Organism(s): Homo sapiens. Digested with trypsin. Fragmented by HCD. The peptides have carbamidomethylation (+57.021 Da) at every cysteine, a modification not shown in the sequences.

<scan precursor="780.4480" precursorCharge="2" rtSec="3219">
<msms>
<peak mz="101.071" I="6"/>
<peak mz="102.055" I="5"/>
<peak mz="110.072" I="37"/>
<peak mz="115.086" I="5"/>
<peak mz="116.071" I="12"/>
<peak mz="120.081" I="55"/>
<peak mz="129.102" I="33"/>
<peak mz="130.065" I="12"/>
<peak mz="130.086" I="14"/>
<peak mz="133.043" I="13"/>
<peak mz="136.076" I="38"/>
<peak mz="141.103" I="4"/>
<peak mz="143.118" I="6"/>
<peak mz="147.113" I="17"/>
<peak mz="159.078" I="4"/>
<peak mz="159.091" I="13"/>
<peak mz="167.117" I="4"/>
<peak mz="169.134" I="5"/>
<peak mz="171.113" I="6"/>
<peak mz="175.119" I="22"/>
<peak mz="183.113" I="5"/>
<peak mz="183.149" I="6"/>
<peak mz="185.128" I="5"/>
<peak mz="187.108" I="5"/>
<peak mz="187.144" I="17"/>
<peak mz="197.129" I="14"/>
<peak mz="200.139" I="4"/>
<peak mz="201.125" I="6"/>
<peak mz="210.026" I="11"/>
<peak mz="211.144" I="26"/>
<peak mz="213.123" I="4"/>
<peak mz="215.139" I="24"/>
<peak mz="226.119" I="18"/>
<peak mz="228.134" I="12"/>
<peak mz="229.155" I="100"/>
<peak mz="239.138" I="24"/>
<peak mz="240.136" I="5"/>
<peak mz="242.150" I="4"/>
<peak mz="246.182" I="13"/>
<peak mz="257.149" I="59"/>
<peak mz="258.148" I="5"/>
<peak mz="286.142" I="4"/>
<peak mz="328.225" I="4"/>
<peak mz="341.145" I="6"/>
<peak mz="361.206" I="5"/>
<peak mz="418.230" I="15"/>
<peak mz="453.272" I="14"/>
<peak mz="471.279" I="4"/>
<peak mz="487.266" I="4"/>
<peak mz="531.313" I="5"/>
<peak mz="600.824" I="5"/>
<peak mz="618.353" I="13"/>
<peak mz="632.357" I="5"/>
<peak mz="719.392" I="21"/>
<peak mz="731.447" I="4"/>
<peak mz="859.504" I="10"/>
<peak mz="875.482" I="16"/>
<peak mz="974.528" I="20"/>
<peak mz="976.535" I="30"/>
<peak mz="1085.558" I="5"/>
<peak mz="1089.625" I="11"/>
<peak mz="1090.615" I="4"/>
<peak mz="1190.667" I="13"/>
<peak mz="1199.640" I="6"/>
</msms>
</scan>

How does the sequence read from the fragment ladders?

The precursor at m/z 780.4480 with charge 2+ has a neutral mass of 1558.881 Da.

The y ions, taken from the C-terminus, build up from water plus a proton (19.018):
y1 147.113: +128.095 = K
y2 246.182: +99.069 = V
y3 361.206: +115.024 = D
y4 418.230: +57.024 = G
y5 531.313: +113.083 = L/I
y6 632.357: +101.044 = T
y7 719.392: +87.035 = S
y ion 875.482: +156.090 = perhaps R, or G + V (order unknown)
y ion 976.535: +101.053 = T
y ion 1089.625: +113.090 = L/I
y ion 1190.667: +101.042 = T
Spacing between the final y ion and MH+: 369.22 = a gap (residues unknown)

b series, N-terminal end first, starting from the mass of a proton (1.007):
b2 257.149: +256.142 = perhaps K + Q (order unknown)
b4 471.279: +214.130 = perhaps L/I + T (order unknown)

b 257.149 plus y 1190.667 differs from the neutral mass plus two protons by 113.08 = L/I

Result: <256.142>LTLT<156.090>STLGDVK, incomplete where a mass is shown. I and L are not distinguished.

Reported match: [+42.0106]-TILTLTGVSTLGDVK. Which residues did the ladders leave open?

256.142 = [+42.0106]-TI (calculated 256.142)
156.090 = GV (calculated 156.090)
Its calculated mass is 1558.882 Da, and the precursor gives 1558.881.

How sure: near certain
Ion assignments: 147.113 = y1, 246.182 = y2, 361.206 = y3, 418.230 = y4, 531.313 = y5, 632.357 = y6, 719.392 = y7, 875.482 = y9, 976.535 = y10, 1089.625 = y11, 1190.667 = y12, 257.149 = b2, 471.279 = b4, 129.102 = y1-H2O, 130.086 = y1-NH3, 239.138 = b2-H2O, 453.272 = b4-H2O, 116.071 = a1, 229.155 = a2, 143.118 = int. LG-CO, 159.078 = int. TG, 171.113 = int. LG, 187.108 = int. VS, 187.144 = int. LT-CO, 197.129 = int. LT-H2O, 215.139 = int. LT, 286.142 = int. LGD, 328.225 = int. ILT